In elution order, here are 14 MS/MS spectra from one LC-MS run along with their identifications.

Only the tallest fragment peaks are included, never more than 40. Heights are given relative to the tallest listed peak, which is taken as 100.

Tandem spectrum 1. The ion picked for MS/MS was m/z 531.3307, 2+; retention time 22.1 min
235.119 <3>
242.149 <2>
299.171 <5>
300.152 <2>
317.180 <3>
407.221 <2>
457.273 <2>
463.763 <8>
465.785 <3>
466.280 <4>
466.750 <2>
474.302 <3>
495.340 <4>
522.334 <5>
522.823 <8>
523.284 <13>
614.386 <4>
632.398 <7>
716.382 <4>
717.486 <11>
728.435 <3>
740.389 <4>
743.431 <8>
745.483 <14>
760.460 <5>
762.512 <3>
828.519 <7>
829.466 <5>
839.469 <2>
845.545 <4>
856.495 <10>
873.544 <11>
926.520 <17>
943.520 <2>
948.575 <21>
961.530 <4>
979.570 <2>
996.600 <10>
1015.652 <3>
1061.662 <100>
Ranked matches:
#1 LPRKHIQGL [0.99]
Precursor error: -3.5 ppm | From protein: Eukaryotic translation initiation factor 2D (EIF2D, P41214)
Labelled peaks: 317.180 = y3 +QGL, 948.575 = y8, 495.340 = b4, 632.398 = b5 +H, 745.483 = b6 +I, 873.544 = b7 +Q, 465.785 = b8²⁺ +G, 299.171 = y3-H2O, 300.152 = y3-NH3, 466.280 = y8-NH3²⁺, 614.386 = b5-H2O, 457.273 = b8-NH3²⁺, 717.486 = a6, 845.545 = a7, 522.823 = p-NH3²⁺, 1061.662 = p, 760.460 = internal PRKHIQ

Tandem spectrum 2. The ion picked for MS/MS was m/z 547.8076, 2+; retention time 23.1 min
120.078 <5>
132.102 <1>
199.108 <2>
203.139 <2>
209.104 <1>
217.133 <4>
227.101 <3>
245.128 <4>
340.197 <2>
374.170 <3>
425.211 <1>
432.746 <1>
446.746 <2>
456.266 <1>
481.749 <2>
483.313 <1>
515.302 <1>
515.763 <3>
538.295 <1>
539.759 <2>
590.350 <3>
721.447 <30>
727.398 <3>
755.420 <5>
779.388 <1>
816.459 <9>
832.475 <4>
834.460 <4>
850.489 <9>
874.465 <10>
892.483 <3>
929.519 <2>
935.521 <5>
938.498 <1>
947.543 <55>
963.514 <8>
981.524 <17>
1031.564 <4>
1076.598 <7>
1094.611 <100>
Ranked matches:
#1 FPEPRKHAL [0.99]
Precursor error: -2.4 ppm | From protein: Chromosome alignment-maintaining phosphoprotein 1 (CHAMP1, Q96JM3)
Labelled peaks: 132.102 = y1 +L, 203.139 = y2 +A, 340.197 = y3 +H, 721.447 = y6 +PRK, 850.489 = y7 +E, 947.543 = y8 +P, 245.128 = b2 +FP, 374.170 = b3 +E, 755.420 = b6 +PRK, 892.483 = b7 +H, 446.746 = b7²⁺, 963.514 = b8 +A, 832.475 = y7-H2O, 874.465 = b7-H2O, 217.133 = a2, 935.521 = a8, 1094.611 = p, 199.108 = internal PE-CO, 209.104 = internal HA, 227.101 = internal PE, 590.350 = internal PRKHA

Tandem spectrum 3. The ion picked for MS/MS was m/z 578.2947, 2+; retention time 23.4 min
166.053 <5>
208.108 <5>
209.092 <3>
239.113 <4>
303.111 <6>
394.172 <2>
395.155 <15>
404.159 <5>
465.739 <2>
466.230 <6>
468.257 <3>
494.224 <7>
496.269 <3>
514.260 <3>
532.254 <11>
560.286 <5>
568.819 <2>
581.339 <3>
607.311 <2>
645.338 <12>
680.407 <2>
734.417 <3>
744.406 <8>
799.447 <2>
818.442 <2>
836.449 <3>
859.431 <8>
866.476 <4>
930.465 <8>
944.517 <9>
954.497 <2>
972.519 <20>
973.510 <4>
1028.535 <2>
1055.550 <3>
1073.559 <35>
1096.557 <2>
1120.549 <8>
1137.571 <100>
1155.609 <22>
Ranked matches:
#1 QPADVIKTHM[+15.9949] [0.99]
Precursor error: -0.5 ppm | From protein: Mitochondrial glycine transporter (SLC25A38, Q96DW6)
Labelled peaks: 166.053 = y1 +M[+15.9949], 303.111 = y2 +H, 404.159 = y3 +T, 532.254 = y4 +K, 645.338 = y5 +I, 744.406 = y6 +V, 859.431 = y7 +D, 930.465 = y8 +A, 465.739 = y8²⁺, 514.260 = y9²⁺ +P, 239.113 = y2-CH4SO, 468.257 = y4-CH4SO, 581.339 = y5-CH4SO, 680.407 = y6-CH4SO, 866.476 = y8-CH4SO, 208.108 = b2-H2O, 209.092 = b2-NH3, 394.172 = b4-H2O, 395.155 = b4-NH3, 494.224 = b5-NH3, 607.311 = b6-NH3, 734.417 = b7-H2O, 836.449 = b8-NH3, 972.519 = b9-H2O, 973.510 = b9-NH3

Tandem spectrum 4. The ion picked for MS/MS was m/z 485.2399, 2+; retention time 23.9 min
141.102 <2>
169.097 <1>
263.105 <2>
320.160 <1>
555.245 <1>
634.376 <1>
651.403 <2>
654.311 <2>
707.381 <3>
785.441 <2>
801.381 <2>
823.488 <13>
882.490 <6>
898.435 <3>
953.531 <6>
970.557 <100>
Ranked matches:
#1 APFVSKSSM[+15.9949] [0.90]
Precursor error: +1.6 ppm | From protein: Uncharacterized protein FLJ45252 (Q6ZSR9)
Labelled peaks: 555.245 = y5, 654.311 = y6 +V, 801.381 = y7 +F, 898.435 = y8 +P, 169.097 = b2 +AP, 141.102 = a2

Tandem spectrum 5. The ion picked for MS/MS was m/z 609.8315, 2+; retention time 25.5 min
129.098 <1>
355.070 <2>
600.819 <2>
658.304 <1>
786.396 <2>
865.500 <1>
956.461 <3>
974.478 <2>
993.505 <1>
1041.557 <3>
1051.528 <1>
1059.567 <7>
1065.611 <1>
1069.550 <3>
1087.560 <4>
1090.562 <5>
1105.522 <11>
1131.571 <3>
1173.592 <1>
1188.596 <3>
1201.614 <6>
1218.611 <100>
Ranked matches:
#1 KPDETSKTSIL [0.90]
Precursor error: -1.5 ppm | From protein: Zinc finger protein 638 (ZNF638, Q14966)
Labelled peaks: 993.505 = y9, 1090.562 = y10 +P, 658.304 = b6, 786.396 = b7 +K, 974.478 = b9 +TS, 1087.560 = b10 +I, 956.461 = b9-H2O, 1069.550 = b10-H2O, 1059.567 = a10

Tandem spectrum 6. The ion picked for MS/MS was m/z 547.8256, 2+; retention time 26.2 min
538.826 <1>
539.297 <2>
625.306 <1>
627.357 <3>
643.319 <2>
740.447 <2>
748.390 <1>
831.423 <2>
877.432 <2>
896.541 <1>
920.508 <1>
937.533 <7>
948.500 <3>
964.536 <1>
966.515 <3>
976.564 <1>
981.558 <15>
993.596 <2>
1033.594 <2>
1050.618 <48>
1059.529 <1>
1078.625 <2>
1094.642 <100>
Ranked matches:
#1 TPRLPQRNL [0.90]
Precursor error: +0.9 ppm | From protein: WAS/WASL-interacting protein family member 1 (WIPF1, O43516)
Labelled peaks: 627.357 = y5, 740.447 = y6 +L, 896.541 = y7 +R, 993.596 = y8 +P, 976.564 = y8-NH3, 538.826 = p-H2O²⁺, 1094.642 = p

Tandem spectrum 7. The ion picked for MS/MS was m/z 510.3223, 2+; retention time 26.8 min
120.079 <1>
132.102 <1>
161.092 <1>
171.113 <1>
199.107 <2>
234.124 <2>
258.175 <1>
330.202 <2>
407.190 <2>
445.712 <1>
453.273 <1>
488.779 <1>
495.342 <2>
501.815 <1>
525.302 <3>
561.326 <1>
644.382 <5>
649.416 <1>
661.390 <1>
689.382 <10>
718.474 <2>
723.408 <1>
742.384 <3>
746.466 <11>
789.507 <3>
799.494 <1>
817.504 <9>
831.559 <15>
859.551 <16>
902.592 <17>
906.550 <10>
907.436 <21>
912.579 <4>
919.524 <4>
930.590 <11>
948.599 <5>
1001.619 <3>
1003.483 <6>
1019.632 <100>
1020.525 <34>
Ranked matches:
#1 LPRKPPGLAA [0.99]
Precursor error: +1.3 ppm | From protein: Trinucleotide repeat-containing gene 18 protein (TNRC18, O15417)
Labelled peaks: 161.092 = y2 +AA, 525.302 = y6, 906.550 = y9 +PRK, 495.342 = b4, 746.466 = b7 +PPG, 859.551 = b8 +L, 930.590 = b9 +A, 912.579 = b9-H2O, 718.474 = a7, 831.559 = a8, 902.592 = a9, 1019.632 = p

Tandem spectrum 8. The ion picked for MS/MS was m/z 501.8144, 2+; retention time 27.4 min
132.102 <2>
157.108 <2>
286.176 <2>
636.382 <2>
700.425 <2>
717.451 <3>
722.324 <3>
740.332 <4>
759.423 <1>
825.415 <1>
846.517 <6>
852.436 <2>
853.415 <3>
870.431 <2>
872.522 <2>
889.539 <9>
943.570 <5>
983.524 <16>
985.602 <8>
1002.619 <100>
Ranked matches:
#1 RPLPPRPGL [0.90]
Precursor error: +0.8 ppm | From protein: Ubiquitin carboxyl-terminal hydrolase 21 (USP21, Q9UK80)
Labelled peaks: 132.102 = y1 +L, 286.176 = y3 +PG, 636.382 = y6 +PPR, 846.517 = y8 +PL, 717.451 = b6, 700.425 = b6-NH3, 1002.619 = p

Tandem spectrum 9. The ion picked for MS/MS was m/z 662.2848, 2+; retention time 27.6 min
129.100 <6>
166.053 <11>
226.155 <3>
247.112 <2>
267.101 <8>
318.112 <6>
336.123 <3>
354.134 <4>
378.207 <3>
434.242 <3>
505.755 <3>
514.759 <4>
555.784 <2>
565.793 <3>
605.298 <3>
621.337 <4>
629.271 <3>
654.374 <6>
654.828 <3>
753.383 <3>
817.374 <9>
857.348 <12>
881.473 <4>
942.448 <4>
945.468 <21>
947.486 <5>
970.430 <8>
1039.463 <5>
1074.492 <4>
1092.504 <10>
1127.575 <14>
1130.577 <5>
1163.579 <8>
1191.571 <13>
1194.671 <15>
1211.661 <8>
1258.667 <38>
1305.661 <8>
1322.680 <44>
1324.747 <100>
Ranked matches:
#1 HFDTQNNISTM[+15.9949] [0.90]
Precursor error: -0.8 ppm | From protein: ATP-dependent DNA/RNA helicase DHX36 (DHX36, Q9H2U1)
Labelled peaks: 166.053 = y1 +M[+15.9949], 267.101 = y2 +T, 354.134 = y3 +S, 629.271 = b5, 857.348 = b7 +NN, 970.430 = b8 +I, 336.123 = y3-H2O, 1039.463 = b9-H2O, 942.448 = a8

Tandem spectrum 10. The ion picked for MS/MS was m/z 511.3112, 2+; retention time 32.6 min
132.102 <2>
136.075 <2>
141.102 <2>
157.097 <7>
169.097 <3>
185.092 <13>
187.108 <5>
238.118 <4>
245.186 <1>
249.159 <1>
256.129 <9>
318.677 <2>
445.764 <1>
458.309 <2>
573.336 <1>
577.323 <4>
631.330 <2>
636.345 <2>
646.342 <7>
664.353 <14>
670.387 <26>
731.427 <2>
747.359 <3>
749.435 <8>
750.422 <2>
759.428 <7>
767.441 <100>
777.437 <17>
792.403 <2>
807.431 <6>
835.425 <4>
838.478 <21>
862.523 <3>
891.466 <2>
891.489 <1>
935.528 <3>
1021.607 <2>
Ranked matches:
#1 SPRVHSLIL [0.99]
Precursor error: -0.2 ppm | From protein: Maspardin (SPG21, Q9NZD8)
Labelled peaks: 132.102 = y1 +L, 245.186 = y2 +I, 185.092 = b2 +SP, 577.323 = b5 +RVH, 664.353 = b6 +S, 777.437 = b7 +L, 445.764 = b8²⁺ +I, 646.342 = b6-H2O, 759.428 = b7-H2O, 157.097 = a2

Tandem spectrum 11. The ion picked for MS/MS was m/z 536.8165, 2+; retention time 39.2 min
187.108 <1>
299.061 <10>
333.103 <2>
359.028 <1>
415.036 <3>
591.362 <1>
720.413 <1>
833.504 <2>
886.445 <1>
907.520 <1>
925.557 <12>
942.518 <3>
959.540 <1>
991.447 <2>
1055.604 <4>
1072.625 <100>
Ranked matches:
#1 LPRDRVLGF [0.90]
Precursor error: -0.4 ppm | From protein: Vam6/Vps39-like protein (VPS39, Q96JC1)
Labelled peaks: 591.362 = y5, 959.540 = y8 +PRD, 942.518 = y8-NH3, 720.413 = b6-NH3, 833.504 = b7-NH3, 1072.625 = p

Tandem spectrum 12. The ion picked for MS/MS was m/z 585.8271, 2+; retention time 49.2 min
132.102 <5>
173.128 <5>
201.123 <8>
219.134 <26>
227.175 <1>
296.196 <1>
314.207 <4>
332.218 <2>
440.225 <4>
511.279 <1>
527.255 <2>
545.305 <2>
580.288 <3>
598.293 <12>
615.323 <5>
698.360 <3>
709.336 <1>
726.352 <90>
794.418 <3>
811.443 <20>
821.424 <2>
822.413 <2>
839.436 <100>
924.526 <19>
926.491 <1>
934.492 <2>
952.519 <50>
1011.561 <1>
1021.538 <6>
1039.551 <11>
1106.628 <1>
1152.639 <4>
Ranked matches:
#1 RPADSAQLLSL [0.99]
Precursor error: -0.7 ppm | From protein: Transcription factor E3 (TFE3, P19532)
Labelled peaks: 132.102 = y1 +L, 219.134 = y2 +S, 332.218 = y3 +L, 440.225 = b4, 527.255 = b5 +S, 598.293 = b6 +A, 726.352 = b7 +Q, 839.436 = b8 +L, 952.519 = b9 +L, 1039.551 = b10 +S, 201.123 = y2-H2O, 314.207 = y3-H2O, 580.288 = b6-H2O, 821.424 = b8-H2O, 822.413 = b8-NH3, 1021.538 = b10-H2O, 511.279 = b10-H2O²⁺, 698.360 = a7, 811.443 = a8, 924.526 = a9, 1011.561 = a10, 227.175 = internal LL

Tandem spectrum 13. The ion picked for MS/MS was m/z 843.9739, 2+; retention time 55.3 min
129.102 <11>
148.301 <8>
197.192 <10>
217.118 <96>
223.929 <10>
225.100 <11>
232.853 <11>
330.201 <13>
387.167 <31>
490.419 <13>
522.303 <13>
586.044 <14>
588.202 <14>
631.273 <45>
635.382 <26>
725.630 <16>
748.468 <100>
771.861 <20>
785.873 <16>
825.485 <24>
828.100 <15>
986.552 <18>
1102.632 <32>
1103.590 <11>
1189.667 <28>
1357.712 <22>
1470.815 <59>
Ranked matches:
#1 LAVHTILPQESPALPT [0.90]
Precursor error: -1.2 ppm | From protein: Neurogenic locus notch homolog protein 1 (NOTCH1, P46531)
Labelled peaks: 217.118 = y2 +PT, 330.201 = y3 +L, 522.303 = b5, 635.382 = b6 +I, 748.468 = b7 +L, 1102.632 = b10 +PQE, 1189.667 = b11 +S, 1470.815 = b14 +PAL

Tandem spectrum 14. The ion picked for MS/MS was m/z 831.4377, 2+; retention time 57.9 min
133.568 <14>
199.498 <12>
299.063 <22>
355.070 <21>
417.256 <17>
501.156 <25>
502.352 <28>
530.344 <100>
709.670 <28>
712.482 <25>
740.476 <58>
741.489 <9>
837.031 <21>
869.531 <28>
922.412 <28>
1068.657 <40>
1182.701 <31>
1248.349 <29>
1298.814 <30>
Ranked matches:
#1 RFILPIGATVNM[+15.9949]DGAA [0.90]
Precursor error: +0.1 ppm
Labelled peaks: 417.256 = b3 +RFI, 530.344 = b4 +L, 740.476 = b6 +PI, 1068.657 = b10, 1182.701 = b11 +N, 502.352 = a4, 712.482 = a6

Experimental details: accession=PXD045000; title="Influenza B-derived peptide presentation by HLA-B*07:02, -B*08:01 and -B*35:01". Sample: Homo sapiens. Cryomilled cell lysis, HLA-I immunoaffinity purification with W6/32, acid elution, RP-HPLC fractionation pooled into 9 pools, iRT peptides spiked; DDA LC-MS/MS on Q Exactive Plus. The sample: strain: C1R.B*07:02; material: B-lymphoblastoid cells; genotype: transfected with HLA-B*07:02; treatment: uninfected; extract: HLA class I peptides immunopurified with W6/32 antibody; fraction: pool 2. A protease was not used on the sample before the peptides were measured.